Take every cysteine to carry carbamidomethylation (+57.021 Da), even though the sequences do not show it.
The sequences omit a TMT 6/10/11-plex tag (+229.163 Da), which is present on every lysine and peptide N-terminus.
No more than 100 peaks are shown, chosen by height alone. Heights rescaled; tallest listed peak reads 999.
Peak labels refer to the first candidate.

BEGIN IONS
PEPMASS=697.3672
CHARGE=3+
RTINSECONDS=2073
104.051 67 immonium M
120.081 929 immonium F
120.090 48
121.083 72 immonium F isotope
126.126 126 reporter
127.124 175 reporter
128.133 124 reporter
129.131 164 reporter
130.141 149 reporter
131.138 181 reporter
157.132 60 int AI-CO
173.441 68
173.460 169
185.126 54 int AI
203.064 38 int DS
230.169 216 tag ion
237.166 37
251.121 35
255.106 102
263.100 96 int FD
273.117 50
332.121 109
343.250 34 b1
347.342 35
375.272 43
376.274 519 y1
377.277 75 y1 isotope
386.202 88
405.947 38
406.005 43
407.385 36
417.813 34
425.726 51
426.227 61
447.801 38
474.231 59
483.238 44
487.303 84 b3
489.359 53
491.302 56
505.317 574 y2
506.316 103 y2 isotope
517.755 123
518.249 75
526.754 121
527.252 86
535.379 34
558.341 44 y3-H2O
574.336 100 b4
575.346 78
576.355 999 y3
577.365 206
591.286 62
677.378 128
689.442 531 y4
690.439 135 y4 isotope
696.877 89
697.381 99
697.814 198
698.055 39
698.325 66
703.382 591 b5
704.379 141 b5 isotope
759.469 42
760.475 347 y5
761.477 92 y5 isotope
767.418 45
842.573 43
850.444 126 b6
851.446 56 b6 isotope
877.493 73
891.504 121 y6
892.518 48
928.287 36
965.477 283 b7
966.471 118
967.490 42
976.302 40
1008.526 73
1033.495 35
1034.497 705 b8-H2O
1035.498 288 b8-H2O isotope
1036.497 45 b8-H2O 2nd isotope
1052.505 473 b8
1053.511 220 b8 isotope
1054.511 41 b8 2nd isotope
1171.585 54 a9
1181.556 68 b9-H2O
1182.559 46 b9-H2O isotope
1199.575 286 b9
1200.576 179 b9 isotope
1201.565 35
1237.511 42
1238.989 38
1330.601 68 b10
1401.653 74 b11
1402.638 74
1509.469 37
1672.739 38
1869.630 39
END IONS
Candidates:
1. LSGSEFDSFMAIAEK (prob. 0.99)
Modifications: only the fixed ones
Monoisotopic mass: 2089.0807 Da
Precursor error: -0.5 ppm
Explained intensity: 73%
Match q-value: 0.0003
Residues whose order the peaks leave open: S2-G3

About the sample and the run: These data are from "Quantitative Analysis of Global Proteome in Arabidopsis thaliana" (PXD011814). In terms of species, the sample is from Arabidopsis thaliana. Enzyme: trypsin. Instrument: Q Exactive, HCD.